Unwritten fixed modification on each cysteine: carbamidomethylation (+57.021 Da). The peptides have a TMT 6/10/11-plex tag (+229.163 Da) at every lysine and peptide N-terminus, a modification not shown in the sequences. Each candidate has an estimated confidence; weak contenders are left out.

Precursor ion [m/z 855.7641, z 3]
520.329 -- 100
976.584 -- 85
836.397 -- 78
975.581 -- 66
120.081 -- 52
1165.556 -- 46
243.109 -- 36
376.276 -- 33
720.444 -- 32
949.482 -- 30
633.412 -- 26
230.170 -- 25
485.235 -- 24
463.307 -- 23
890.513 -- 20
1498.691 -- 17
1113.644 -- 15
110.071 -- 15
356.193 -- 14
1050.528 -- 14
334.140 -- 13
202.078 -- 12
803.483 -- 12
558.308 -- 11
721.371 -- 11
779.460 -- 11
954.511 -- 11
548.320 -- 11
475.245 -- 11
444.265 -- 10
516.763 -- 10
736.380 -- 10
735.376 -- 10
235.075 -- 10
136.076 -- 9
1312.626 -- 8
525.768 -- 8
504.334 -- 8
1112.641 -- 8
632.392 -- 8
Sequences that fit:
1) VDNYDITDFADLSM[Oxidation]SIGSK	0.99
Mass error: -0.7 ppm; Backbone bonds with an ion: 15 of 18; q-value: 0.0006; Neutral mass: 2564.270 Da; Residues whose order the peaks leave open: V1-D2, A10-D11, S13-M14
Annotation: 120.081 imm(F), 136.076 imm(Y), 230.170 intact tag, 235.075 SM[Oxidation] internal, 334.140 DFA internal, 376.276 y1, 444.265 b2, 463.307 y2, 520.329 y3, 558.308 b3, 633.412 y4, 720.444 y5, 721.371 b4, 803.483 y6-CH4SO, 836.397 b5, 890.513 y7-CH4SO, 949.482 b6, 954.511 y7, 1050.528 b7, 1165.556 b8, 1312.626 b9, 1498.691 b11

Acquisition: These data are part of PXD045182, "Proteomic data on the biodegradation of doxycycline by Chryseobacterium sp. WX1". The sample was sourced from Chryseobacterium sp. P567. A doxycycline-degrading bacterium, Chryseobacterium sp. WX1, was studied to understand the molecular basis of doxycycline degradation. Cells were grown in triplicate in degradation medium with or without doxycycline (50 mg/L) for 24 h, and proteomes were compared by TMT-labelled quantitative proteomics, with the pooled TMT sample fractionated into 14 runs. The enzyme used for digestion was trypsin. The instrument in this experiment was Orbitrap Exploris 480; ions were fragmented by HCD.